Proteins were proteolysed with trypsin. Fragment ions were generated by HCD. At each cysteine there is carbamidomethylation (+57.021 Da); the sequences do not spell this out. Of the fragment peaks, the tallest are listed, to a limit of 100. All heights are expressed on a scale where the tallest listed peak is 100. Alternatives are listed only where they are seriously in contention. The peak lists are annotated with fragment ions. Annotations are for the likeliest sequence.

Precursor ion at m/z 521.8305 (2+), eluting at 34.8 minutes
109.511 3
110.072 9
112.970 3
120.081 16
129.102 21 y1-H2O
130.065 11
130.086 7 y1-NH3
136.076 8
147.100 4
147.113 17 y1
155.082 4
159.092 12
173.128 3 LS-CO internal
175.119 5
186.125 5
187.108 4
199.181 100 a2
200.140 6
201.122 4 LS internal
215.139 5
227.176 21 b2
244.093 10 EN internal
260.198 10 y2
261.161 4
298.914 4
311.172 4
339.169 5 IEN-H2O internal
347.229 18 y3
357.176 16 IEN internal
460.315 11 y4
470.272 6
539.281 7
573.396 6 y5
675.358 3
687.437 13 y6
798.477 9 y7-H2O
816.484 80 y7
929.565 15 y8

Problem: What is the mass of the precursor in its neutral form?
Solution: 1041.646 Da [(m/z − 1.00728) × 2].

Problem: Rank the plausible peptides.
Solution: LIENILSLK
Certainty: 99%